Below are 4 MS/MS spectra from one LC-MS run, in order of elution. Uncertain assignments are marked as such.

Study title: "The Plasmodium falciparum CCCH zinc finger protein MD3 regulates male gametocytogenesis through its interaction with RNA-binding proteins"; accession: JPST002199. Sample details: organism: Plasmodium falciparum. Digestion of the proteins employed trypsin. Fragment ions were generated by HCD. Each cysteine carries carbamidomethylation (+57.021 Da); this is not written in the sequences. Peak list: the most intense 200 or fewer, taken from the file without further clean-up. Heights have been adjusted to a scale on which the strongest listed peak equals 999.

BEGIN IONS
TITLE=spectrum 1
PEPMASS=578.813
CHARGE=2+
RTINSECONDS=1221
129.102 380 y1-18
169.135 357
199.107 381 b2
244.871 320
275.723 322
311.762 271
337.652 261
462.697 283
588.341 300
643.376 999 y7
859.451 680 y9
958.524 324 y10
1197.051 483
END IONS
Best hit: TPVTDPATGAVK (prob. 0.90)

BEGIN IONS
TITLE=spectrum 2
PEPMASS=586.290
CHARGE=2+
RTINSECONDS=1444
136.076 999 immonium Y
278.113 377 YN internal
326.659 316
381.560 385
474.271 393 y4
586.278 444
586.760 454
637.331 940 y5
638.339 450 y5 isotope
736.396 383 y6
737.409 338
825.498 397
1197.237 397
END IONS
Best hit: SAYNVYVAER (prob. 0.90)

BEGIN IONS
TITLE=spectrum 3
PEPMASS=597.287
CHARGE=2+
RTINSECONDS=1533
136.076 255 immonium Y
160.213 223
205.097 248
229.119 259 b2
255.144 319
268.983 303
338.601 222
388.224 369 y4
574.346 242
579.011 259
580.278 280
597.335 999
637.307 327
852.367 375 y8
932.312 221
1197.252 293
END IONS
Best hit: LDLGEDYPSGK (prob. 0.85); or other (prob. 0.15)

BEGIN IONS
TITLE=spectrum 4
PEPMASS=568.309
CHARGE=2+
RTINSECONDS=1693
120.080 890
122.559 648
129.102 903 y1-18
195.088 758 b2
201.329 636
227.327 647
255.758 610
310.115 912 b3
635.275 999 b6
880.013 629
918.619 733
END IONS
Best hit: HGDLPDIQIK (prob. 0.60); or other (prob. 0.40)